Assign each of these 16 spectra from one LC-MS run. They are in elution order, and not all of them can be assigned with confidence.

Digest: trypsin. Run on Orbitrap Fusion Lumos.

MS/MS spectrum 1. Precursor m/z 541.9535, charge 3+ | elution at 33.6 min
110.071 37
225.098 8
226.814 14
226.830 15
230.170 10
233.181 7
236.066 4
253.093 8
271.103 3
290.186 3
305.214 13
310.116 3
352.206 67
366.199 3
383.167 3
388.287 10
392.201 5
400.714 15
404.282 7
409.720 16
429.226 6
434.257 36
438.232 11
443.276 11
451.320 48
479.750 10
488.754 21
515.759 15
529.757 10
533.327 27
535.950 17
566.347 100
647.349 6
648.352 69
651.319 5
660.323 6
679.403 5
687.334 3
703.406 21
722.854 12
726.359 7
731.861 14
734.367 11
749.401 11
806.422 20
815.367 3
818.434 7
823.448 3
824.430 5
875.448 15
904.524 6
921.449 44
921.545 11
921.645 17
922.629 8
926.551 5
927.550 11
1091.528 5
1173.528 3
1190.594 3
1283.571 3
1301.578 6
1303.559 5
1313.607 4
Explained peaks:
y1	451.320
y2	566.347
y3	703.406
y3++	352.206
y4	818.434
y4++	409.720
y5	875.448
y5++	438.232
y6++	488.754
y7	1091.528
y8	1190.594
b1	434.257
b2	533.327
b3	648.352
b4	749.401
b5	806.422
b6	921.449
b7++	529.757
b8	1173.528
y4-H2O++	400.714
y5-H2O++	429.226
y6-H2O++	479.750
parent-H2O+++	535.950
int N[+0.9840]H-CO	225.098
int N[+0.9840]H	253.093
int GN[+0.9840]H	310.116
immonium H	110.071
intact tag	305.214
Plausible peptides: {"[+304.2071]-EVDTGN[+0.9840]HDK[+304.2071]": "99%"}
Modified residues: a TMTpro tag on the N-terminus, deamidation on N6 and a TMTpro tag on K9

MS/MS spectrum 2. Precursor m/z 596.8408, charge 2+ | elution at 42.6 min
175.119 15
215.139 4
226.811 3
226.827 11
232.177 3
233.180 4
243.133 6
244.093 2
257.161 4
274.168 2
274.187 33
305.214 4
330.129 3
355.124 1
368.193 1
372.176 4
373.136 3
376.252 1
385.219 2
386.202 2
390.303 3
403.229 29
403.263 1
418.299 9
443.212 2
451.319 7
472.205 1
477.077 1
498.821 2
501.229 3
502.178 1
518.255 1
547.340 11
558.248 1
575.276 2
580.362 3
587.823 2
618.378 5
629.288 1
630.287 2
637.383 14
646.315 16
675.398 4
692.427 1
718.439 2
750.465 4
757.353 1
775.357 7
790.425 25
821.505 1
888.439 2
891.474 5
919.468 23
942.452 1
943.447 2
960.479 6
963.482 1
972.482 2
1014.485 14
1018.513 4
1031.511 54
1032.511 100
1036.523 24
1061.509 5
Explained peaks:
y1	451.319
y2	580.362
y3	637.383
y4	750.465
y5	821.505
b2	243.133
b3	372.176
b4	443.212
a2	215.139
intact tag	305.214
Plausible peptides: {"IEEALGEK[+304.2071]": "85%"}
Modified residues: a TMTpro tag on K8

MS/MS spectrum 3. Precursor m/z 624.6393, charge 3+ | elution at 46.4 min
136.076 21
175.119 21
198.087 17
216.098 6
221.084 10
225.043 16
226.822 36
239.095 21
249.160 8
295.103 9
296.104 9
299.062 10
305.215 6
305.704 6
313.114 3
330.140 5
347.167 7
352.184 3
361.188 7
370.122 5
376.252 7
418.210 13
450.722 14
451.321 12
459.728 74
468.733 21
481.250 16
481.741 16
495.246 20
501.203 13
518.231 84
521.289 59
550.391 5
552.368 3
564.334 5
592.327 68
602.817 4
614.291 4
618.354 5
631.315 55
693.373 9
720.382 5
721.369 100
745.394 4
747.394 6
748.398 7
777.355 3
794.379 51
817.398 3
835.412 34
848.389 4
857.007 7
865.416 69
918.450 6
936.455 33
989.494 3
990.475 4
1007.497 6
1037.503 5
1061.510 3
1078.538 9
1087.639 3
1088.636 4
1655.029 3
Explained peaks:
y1	175.119
y3	347.167
y5	518.231
y6	631.315
y7	794.379
y8	865.416
y9++	468.733
y10	1037.503
b2	521.289
b3	592.327
b4	721.369
b5	835.412
b6	936.455
b7	1007.497
b8	1078.538
y3-NH3	330.140
y5-NH3	501.203
y6-NH3	614.291
y7-NH3	777.355
y8-NH3	848.389
y9-H2O++	459.728
b5-H2O	817.398
b6-H2O	918.450
b7-H2O	989.494
b7-NH3	990.475
b8-NH3	1061.510
a3	564.334
a4	693.373
int NT-H2O	198.087
int NT	216.098
immonium Y	136.076
intact tag	305.215
Plausible peptides: {"[+304.2071]-TDAQ[+0.9840]NTAAYIGNGDR": "95%"}
Modified residues: a TMTpro tag on the N-terminus and deamidation on Q4

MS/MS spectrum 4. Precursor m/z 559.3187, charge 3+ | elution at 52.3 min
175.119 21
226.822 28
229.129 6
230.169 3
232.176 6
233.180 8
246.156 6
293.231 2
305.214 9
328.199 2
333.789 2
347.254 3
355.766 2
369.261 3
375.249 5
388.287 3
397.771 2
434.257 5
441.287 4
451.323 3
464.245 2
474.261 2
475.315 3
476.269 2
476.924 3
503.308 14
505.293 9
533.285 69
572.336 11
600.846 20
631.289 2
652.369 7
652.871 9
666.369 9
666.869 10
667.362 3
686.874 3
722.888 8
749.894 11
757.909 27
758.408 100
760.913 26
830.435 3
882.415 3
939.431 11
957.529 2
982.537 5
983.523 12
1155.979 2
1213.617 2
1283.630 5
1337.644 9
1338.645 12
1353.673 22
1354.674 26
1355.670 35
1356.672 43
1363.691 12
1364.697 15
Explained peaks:
y1	175.119
y2	246.156
y4	476.269
y5	533.285
y8	882.415
y9	939.431
b1++	369.261
b2++	397.771
b3++	441.287
b5++	572.336
b6++	600.846
b7++	666.369
y2-NH3	229.129
y3-NH3	328.199
y6-NH3	631.289
intact tag	305.214
b7++ isotope	666.869
Plausible peptides: {"[+304.2071]-K[+304.2071]GSFN[+0.9840]GMVAR": "99%"}
Modified residues: a TMTpro tag on the N-terminus, a TMTpro tag on K1 and deamidation on N5

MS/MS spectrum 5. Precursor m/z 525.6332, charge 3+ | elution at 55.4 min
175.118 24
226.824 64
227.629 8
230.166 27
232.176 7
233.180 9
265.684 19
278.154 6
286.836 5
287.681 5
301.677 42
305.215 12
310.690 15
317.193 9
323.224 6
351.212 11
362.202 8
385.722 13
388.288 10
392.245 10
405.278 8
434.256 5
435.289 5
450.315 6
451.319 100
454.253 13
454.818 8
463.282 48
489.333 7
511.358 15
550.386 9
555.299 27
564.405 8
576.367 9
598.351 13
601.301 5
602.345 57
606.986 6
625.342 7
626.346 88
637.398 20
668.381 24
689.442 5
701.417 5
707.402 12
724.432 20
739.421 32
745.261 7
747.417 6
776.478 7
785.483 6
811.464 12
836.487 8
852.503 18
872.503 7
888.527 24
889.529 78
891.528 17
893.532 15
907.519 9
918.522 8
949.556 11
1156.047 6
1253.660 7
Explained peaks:
y1	175.118
y3	317.193
y4	454.253
y4++	227.629
y5	555.299
y5++	278.154
y6	668.381
y7	739.421
y8	852.503
y9	949.556
b1	392.245
b2	463.282
b3	626.346
b5	836.487
b6	907.519
a2	435.289
a3	598.351
intact tag	305.215
Plausible peptides: {"[+304.2071]-SAYPLALTHAAR": "90%"}
Modified residues: a TMTpro tag on the N-terminus

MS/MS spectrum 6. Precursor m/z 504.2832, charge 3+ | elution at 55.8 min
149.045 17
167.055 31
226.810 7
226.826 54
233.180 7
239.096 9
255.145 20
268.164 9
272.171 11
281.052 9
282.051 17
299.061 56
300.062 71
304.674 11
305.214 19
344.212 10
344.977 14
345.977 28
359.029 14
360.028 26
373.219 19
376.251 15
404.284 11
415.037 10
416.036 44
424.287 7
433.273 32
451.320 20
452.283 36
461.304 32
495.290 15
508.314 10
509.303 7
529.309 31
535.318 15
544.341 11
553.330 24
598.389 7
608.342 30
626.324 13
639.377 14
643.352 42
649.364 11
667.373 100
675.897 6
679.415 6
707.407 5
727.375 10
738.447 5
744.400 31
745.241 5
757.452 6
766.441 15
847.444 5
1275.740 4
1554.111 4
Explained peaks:
y2	272.171
y3	373.219
y5	529.309
y6	643.352
y7	744.400
b1	452.283
b2	553.330
b3	667.373
b4	766.441
y2-NH3	255.145
y6-NH3	626.324
y7-NH3	727.375
b2-H2O	535.318
b3-H2O	649.364
a1	424.287
a3	639.377
a4	738.447
intact tag	305.214
Plausible peptides: {"[+304.2071]-FTNVTNGVTPR as its M+1 isotope": "99%"}
Modified residues: a TMTpro tag on the N-terminus

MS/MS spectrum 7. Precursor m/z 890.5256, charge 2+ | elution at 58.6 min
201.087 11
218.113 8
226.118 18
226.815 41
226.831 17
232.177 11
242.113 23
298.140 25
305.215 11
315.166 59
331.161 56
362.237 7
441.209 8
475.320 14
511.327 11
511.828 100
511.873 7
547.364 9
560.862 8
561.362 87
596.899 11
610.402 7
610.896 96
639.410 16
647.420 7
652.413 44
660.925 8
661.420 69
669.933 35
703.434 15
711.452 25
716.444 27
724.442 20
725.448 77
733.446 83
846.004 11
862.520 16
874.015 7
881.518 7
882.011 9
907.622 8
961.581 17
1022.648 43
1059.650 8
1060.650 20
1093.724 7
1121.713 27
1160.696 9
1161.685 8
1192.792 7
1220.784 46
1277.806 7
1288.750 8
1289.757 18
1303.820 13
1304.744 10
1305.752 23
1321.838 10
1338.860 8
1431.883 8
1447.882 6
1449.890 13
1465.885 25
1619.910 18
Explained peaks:
y2	218.113
y3	331.161
b1	362.237
b2	475.320
b3	907.622
b4	1022.648
b5	1121.713
b5++	561.362
b6	1220.784
b6++	610.896
b7	1321.838
b7++	661.420
b8	1449.890
b8++	725.448
b10++	846.004
y2-NH3	201.087
y4-H2O	441.209
b7-H2O	1303.820
b7-H2O++	652.413
b8-H2O	1431.883
b8-H2O++	716.444
a5	1093.724
a6	1192.792
parent-H2O++	881.518
parent-NH3++	882.011
int QP[+15.9949]	242.113
intact tag	305.215
Plausible peptides: {"[+304.2071]-GIK[+304.2071]DVVTQP[+15.9949]QA": "55%"}

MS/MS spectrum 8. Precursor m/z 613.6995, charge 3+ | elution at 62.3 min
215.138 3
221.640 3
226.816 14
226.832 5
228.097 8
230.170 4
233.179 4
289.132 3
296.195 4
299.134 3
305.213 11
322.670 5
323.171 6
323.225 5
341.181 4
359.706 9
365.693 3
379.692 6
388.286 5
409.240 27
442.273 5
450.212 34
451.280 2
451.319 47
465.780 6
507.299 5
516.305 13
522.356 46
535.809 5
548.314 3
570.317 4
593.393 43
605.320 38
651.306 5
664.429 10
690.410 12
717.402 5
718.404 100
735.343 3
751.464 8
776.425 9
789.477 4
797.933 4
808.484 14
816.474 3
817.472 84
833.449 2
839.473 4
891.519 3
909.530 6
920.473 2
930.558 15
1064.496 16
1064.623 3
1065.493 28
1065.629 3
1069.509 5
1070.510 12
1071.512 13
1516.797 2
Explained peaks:
y1	451.319
y2	522.356
y3	593.393
y4	664.429
y5	751.464
y6	808.484
y7	909.530
b4	605.320
b5	718.404
b6	817.472
b7	930.558
y7-H2O	891.519
a5	690.410
a6	789.477
int LT	215.138
intact tag	305.213
Plausible peptides: {"[+304.2071]-S[+27.9949]AGGIVLTGSAAAK[+304.2071]": "85%"}
Modified residues: a TMTpro tag on the N-terminus, formylation on S1 and a TMTpro tag on K14

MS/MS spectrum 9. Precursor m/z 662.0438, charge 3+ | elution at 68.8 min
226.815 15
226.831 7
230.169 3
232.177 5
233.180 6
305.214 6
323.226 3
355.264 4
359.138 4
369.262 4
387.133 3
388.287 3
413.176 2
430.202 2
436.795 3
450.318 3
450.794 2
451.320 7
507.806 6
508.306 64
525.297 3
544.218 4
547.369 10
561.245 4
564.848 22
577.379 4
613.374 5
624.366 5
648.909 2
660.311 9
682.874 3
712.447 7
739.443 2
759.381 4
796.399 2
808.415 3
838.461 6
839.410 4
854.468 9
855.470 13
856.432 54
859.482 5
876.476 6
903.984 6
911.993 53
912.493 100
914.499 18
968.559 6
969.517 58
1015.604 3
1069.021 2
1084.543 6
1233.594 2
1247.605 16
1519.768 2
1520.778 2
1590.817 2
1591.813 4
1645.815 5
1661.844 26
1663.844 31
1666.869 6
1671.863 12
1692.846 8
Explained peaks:
y4	430.202
y5	561.245
y6	660.311
y7	759.381
y8	856.432
y9	969.517
y10	1084.543
y11	1247.605
b1++	369.262
b2++	450.794
b3	1015.604
b3++	508.306
b4++	564.848
b5++	613.374
b7++	712.447
y4-NH3	413.176
y5-NH3	544.218
y8-NH3	839.410
int MD[-18.0106]SA	387.133
intact tag	305.214
Plausible peptides: {"[+304.2071]-K[+304.2071]YDIPVVMD[-18.0106]SAR": "50%", "[+304.2071]-K[+304.2071]YDIPVVMDS[-18.0106]AR": "35%"}
Positional isomers that this scan does not fully resolve.

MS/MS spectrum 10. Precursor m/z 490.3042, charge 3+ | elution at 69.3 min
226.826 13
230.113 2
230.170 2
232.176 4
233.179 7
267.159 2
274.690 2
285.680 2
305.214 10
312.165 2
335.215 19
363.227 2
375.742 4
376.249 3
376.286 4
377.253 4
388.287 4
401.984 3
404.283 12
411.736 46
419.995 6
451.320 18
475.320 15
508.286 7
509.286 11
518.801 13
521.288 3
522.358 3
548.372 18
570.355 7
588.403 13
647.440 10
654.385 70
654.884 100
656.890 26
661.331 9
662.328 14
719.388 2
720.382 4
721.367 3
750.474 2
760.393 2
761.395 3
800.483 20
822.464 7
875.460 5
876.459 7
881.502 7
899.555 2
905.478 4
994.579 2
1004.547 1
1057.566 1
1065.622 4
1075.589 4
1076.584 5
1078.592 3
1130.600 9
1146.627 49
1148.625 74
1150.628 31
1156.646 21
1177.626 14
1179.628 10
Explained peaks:
y1	451.320
y2	548.372
y2++	274.690
y3	647.440
y5	881.502
y6	994.579
y7	1065.622
b1	404.283
b2	475.320
b3	588.403
b5	822.464
a1	376.286
intact tag	305.214
Plausible peptides: {"[+304.2071]-VALPDVPK[+304.2071], carrying a sodium ion in place of a proton (+21.982 Da) at an undetermined site": "40%"}

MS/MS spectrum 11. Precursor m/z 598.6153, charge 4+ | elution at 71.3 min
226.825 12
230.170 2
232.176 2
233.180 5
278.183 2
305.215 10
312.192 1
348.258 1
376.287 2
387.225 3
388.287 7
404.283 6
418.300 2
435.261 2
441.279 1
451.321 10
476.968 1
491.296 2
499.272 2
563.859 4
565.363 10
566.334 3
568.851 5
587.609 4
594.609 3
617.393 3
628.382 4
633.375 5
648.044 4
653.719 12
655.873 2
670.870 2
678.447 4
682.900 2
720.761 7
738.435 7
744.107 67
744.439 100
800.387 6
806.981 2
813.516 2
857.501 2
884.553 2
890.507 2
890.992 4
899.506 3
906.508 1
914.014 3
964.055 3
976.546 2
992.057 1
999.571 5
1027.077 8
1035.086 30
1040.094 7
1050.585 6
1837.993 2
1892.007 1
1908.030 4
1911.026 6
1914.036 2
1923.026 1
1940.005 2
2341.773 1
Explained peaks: none
Plausible peptides: unassigned

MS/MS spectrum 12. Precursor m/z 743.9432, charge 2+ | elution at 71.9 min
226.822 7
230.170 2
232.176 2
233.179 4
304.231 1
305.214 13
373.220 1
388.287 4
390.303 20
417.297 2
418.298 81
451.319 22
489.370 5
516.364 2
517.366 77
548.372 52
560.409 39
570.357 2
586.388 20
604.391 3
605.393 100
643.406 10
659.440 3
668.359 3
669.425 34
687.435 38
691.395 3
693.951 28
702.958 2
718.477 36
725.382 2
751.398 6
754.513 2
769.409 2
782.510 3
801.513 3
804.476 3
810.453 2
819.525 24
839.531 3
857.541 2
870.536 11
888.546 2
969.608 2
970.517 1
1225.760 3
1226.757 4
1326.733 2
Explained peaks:
y1	451.319
y2	548.372
y3	605.393
y4	718.477
y5	819.525
y6	970.517
b1	418.298
b2	517.366
b3	668.359
b4	769.409
y5-H2O	801.513
b4-H2O	751.398
a1	390.303
a2	489.370
intact tag	305.214
Plausible peptides: {"[+304.2071]-IVC[+47.9847]TIGPK[+304.2071]": "90%"}
Modified residues: a TMTpro tag on the N-terminus, trioxidation on C3 and a TMTpro tag on K8

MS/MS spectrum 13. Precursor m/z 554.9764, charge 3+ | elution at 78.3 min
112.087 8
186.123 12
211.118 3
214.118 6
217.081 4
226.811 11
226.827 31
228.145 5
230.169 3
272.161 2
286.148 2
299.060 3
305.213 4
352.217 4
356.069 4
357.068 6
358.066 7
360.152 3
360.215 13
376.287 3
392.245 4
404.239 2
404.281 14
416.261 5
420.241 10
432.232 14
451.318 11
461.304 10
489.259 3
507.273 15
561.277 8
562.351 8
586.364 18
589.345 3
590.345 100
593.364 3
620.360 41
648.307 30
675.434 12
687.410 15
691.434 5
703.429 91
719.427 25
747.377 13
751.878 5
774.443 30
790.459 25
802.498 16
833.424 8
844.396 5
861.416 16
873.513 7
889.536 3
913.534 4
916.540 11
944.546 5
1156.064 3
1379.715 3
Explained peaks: none
Plausible peptides: no peptide assigned

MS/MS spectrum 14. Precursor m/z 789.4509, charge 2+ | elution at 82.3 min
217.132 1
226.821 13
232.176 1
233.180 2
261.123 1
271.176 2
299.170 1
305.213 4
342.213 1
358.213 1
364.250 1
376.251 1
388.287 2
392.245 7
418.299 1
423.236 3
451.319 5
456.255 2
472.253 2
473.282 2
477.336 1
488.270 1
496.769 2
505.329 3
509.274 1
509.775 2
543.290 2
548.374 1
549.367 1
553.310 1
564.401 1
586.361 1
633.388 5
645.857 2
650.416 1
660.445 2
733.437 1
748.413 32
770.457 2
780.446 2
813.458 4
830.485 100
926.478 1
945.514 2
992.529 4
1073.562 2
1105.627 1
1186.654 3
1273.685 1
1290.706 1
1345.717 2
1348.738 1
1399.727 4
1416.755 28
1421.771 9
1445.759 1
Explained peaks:
y4	473.282
y5	586.361
y6	733.437
y7	830.485
y8	945.514
y9	1073.562
y10	1186.654
b1	392.245
b2	505.329
b3	633.388
b4	748.413
b6	992.529
b7	1105.627
b9	1290.706
y2-NH3	271.176
y3-NH3	342.213
y4-NH3	456.255
y7-NH3	813.458
b9-NH3	1273.685
a1	364.250
a2	477.336
parent-H2O++	780.446
int LNA	299.170
int PFL	358.213
int PFLN	472.253
int PFLNA	543.290
intact tag	305.213
Plausible peptides: {"[+304.2071]-SLQDPFLNALR": "99%"}
Modified residues: a TMTpro tag on the N-terminus; Termini: one end was not made by the enzyme

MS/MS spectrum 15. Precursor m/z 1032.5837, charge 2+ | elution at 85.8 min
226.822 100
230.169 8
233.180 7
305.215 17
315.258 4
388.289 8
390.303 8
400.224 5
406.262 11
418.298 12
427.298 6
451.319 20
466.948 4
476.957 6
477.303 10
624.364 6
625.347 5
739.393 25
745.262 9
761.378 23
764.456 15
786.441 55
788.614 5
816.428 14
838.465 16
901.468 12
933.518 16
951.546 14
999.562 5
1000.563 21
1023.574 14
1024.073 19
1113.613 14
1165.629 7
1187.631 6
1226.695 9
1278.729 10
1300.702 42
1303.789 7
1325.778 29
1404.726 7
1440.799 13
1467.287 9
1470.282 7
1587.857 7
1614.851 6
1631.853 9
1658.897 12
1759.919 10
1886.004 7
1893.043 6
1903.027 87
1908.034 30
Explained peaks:
y1	451.319
y5	764.456
y6	901.468
y8	1113.613
y9	1226.695
y10	1325.778
y11	1440.799
y12	1587.857
y13	1658.897
b1	406.262
b2	477.303
b3	624.364
b4	739.393
b5	838.465
b6	951.546
b9	1300.702
parent-H2O++	1023.574
parent-NH3++	1024.073
intact tag	305.215
Plausible peptides: {"[+304.2071]-TAFDVILVDAGANK[+304.2071] + a sodium ion in place of a proton (+21.982 Da) (site open)": "90%"}

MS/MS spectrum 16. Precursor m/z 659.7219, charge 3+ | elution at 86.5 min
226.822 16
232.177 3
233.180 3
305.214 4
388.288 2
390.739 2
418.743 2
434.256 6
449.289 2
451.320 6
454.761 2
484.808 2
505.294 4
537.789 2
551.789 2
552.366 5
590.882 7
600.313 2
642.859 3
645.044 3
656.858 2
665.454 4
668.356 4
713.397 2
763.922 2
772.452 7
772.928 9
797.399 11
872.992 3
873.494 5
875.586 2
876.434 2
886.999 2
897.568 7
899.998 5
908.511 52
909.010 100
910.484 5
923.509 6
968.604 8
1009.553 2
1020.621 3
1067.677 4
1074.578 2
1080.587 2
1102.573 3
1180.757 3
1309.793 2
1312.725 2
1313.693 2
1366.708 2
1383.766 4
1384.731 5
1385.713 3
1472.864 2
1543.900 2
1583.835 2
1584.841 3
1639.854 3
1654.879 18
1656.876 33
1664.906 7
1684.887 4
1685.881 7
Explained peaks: none
Plausible peptides: no reliable match